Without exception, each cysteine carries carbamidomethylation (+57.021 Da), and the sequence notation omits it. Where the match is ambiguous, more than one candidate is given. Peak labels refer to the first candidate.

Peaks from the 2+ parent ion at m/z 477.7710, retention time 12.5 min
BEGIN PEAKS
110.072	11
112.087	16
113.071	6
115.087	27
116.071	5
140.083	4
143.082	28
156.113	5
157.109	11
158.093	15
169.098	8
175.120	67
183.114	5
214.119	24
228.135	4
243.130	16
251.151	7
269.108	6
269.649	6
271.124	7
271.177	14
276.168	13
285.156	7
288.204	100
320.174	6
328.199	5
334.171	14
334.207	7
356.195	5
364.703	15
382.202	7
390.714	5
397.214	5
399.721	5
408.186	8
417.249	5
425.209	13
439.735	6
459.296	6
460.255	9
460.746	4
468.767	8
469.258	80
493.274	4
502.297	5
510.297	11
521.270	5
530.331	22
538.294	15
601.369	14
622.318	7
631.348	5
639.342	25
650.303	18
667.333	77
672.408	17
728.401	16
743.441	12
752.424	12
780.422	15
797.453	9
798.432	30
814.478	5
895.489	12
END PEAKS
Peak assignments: 175.120 = y(1) +R, 288.204 = y(2) +L, 417.249 = y(3) +E, 530.331 = y(4) +L, 798.432 = y(6) +MH, 399.721 = y(6)++, 425.209 = b(3) +RMH, 538.294 = b(4) +L, 269.649 = b(4)++, 667.333 = b(5) +E, 334.171 = b(5)++, 780.422 = b(6) +L, 390.714 = b(6)++, 157.109 = y(1)-H2O, 158.093 = y(1)-NH3, 271.177 = y(2)-NH3, 271.124 = b(2)-NH3, 408.186 = b(3)-NH3, 521.270 = b(4)-NH3, 382.202 = b(6)-NH3++, 397.214 = a(3), 510.297 = a(4), 639.342 = a(5), 752.424 = a(6), 468.767 = precursor-H2O++, 469.258 = precursor-NH3++, 251.151 = internal HL, 269.108 = internal MH, 110.072 = imm H, 112.087 = imm R-NH3
Possible peptides:
  RMHLELR	strong, 95%
Modified residues: none
Theoretical neutral mass: 953.5229 Da
Error: +4.8 ppm
Protein's organism: Homo sapiens

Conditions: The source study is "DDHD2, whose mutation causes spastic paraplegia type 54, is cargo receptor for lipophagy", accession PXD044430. Species: Homo sapiens. Recorded for this sample: strain: 293T; material: cell lysate; genotype: FLAG-DDHD2 overexpression; treatment: oleic acid; extract: anti-FLAG immunoprecipitation. Protein digestion was performed with trypsin. Which instrument and fragmentation? Orbitrap Fusion Lumos and HCD.